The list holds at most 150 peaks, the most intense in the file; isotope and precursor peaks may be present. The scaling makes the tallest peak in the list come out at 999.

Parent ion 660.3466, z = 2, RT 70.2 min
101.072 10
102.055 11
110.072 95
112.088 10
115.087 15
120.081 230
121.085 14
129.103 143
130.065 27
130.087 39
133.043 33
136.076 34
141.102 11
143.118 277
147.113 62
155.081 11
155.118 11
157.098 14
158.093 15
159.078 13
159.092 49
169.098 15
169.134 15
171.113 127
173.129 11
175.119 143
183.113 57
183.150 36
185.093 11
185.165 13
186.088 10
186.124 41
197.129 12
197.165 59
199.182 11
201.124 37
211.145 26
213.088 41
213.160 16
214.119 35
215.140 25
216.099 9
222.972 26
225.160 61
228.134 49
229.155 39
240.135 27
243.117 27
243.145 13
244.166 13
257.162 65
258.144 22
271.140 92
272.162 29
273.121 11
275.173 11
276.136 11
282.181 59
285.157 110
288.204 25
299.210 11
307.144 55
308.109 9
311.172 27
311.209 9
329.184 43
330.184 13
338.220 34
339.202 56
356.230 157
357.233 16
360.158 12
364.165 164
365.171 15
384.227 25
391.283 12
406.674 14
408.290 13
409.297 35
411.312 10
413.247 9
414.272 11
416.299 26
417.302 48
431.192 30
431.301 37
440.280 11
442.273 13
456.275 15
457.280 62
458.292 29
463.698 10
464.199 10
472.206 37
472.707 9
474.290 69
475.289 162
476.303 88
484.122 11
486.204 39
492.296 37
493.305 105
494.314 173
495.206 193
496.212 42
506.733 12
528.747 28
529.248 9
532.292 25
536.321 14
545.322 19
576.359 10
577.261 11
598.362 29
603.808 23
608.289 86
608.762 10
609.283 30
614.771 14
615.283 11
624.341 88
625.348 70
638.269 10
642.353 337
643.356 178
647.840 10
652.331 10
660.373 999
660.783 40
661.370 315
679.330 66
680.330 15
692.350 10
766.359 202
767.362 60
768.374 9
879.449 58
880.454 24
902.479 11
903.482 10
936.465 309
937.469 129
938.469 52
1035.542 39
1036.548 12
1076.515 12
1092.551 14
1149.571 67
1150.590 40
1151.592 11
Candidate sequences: {"GLGGVGLSAIMGC[Carbamidomethyl]K": "99%"}
Modifications: carbamidomethylation on C13
Formula: C55H98N16O17S2
Theoretical neutral mass: 1318.6737 Da
Error: +3.7 ppm
Cleavages seen: 12 of 13
Protein match: Alcohol dehydrogenase 1A (ADH1A, P07327)
Fragment matches:
936.465  y9
143.118  a2
766.359  y7
495.206  y4
364.165  y3
356.230  a5
129.103  y1-H2O
937.469  y9 isotope
171.113  b2
285.157  b4
271.140  int(GGVG)
608.289  y5
1149.571  y12
679.330  y6
257.162  a4
147.113  y1
767.362  y7 isotope
879.449  y8
307.144  y2
938.469  y9 2nd isotope
228.134  b3
329.184  int(GLSA)
496.212  y4 isotope
1035.542  y10
130.087  y1-NH3
214.119  int(GGV)
133.043  imm(C(cam))
272.162  int(LSA)
240.135  int(GLS-H2O)
384.227  b5
880.454  y8 isotope
258.144  int(GLS)
357.233  a5 isotope
365.171  y3 isotope
680.330  y6 isotope
1092.551  y11
536.321  b7-H2O
330.184  int(GLSA) isotope
1036.548  y10 isotope

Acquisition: organism=Homo sapiens. The sample: material: liver tissue; method: LC-MS/MS, Q Exactive HF. Tandem mass spectra were obtained by HCD.